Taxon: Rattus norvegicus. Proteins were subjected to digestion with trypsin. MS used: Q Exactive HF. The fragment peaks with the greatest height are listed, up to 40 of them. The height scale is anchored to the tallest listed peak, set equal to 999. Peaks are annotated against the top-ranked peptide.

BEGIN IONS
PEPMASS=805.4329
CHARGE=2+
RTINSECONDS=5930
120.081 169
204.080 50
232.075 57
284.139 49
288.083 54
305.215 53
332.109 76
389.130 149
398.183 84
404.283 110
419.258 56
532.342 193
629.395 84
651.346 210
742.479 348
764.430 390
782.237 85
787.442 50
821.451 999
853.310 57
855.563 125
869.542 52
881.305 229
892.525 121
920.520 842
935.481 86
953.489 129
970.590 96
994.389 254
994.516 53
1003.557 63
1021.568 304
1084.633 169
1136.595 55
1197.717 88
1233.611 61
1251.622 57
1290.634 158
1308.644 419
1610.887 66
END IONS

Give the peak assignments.
mz,ion
419.258,b1
532.342,b2
629.395,b3
742.479,b4
855.563,b5
970.590,b6
1084.633,b7
1197.717,b8
305.215,intact tag

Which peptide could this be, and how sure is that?
- [+304.2071]-NLPLIDNIC[+57.0215]AY: firm

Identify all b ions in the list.
b1, b2, b3, b4, b5, b6, b7 and b8.

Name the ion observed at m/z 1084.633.
The annotation at m/z 1084.633 is b7, which stands for the first 7 residues (NLPLIDN), charge 1+.

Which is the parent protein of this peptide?
Fatty acid CoA ligase Acsl3 (Acsl3, Q63151), residues 603 to 613.